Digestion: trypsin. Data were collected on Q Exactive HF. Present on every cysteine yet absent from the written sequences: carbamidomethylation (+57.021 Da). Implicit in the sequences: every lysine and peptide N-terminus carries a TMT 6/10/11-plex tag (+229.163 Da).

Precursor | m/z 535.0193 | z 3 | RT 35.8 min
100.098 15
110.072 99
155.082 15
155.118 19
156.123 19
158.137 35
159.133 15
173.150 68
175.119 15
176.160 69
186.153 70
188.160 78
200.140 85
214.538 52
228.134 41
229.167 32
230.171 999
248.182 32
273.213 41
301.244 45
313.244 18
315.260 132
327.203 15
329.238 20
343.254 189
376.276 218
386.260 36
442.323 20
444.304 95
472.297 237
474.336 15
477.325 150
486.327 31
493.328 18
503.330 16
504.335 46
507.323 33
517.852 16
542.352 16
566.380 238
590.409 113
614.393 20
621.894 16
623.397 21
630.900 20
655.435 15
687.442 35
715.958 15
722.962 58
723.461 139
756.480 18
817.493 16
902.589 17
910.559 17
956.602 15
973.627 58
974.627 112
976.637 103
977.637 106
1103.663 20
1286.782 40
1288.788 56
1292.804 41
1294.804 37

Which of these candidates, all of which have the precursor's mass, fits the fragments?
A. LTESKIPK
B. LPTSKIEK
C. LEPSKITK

(C)
The number of matched b and y ions is 5 for A, 5 for B and 11 for C.

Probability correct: 0.99
Explained peaks: 376.276 is y1, 477.325 is y2, 590.409 is y3, 474.336 is y4++, 517.852 is y5++, 566.380 is y6++, 630.900 is y7++, 343.254 is b1, 472.297 is b2, 507.323 is b5++, 614.393 is b7++, 621.894 is y7-H2O++, 315.260 is a1, 444.304 is a2, 542.352 is PSK internal, 655.435 is PSKI internal, 756.480 is PSKIT internal, 230.171 is intact tag